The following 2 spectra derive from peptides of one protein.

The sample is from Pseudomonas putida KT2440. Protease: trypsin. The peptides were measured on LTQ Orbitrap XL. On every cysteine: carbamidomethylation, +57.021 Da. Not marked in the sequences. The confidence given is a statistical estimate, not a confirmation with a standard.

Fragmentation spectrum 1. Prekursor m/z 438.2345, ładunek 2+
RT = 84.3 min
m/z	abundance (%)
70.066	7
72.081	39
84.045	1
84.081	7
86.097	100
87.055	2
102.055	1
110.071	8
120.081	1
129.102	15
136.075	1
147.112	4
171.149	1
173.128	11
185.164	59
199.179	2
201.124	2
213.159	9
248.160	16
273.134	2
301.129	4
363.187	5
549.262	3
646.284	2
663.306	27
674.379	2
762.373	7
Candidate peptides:
* LVNWDTK - 99%
Assigned peaks: 147.112 [y1], 248.160 [y2], 363.187 [y3], 549.262 [y4], 663.306 [y5], 762.373 [y6], 213.159 [b2], 129.102 [y1-H2O], 646.284 [y5-NH3], 185.164 [a2], 273.134 [internal NW-CO], 301.129 [internal NW], 72.081 [immonium V], 84.081 [immonium K-NH3], 86.097 [immonium L/I], 87.055 [immonium N]

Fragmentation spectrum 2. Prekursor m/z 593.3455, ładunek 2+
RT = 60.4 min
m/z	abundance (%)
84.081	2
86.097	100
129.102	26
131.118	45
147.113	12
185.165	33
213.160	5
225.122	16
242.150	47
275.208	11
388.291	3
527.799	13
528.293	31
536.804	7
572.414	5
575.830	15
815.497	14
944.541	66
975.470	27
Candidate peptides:
* LQENEALLKK - 99%
Assigned peaks: 147.113 [y1], 275.208 [y2], 388.291 [y3], 572.414 [y5], 815.497 [y7], 944.541 [y8], 536.804 [y9++], 242.150 [b2], 129.102 [y1-H2O], 527.799 [y9-H2O++], 528.293 [y9-NH3++], 225.122 [b2-NH3], 84.081 [immonium K-NH3], 86.097 [immonium L/I]

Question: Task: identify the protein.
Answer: Valine--tRNA ligase (valS, Q88P76).

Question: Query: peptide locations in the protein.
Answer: LVNWDTK (169-175), LQENEALLKK (834-843).

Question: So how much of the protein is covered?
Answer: In residues: 17 of 948, or 2%.